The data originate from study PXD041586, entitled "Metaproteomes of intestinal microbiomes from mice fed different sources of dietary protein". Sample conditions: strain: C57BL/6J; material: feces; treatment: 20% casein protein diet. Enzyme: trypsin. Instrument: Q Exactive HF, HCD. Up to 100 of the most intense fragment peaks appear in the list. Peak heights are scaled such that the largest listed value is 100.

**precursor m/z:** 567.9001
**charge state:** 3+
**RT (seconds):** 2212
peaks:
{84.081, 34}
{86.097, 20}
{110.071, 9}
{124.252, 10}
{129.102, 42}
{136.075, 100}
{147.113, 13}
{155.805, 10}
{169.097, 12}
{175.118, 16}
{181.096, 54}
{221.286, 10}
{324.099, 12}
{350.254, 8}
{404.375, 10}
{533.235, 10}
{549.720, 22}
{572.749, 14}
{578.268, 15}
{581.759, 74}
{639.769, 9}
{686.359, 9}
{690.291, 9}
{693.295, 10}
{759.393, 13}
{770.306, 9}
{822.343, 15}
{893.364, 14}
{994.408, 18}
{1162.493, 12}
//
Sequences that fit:
* YC(cam)TDPATAEDKC(cam)DR [99%]
Formula: C67H104N20O28S2
Precursor mass error: +0.8 ppm
Share of listed intensity explained: 58%
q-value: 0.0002
Source protein: Glycoprotein 2 (GP2, F1N726)
Precursor neutral mass: 1700.678 Da
Peak labels:
immonium K-NH3	84.08
immonium Y	136.08
internal PA	169.10
y1	175.12
b2	324.10
y9^2+	533.24
y10-H2O^2+	572.75
y4	578.27
y10^2+	581.76
y5	693.30
y6	822.34
y7	893.36
y8	994.41
y10	1162.49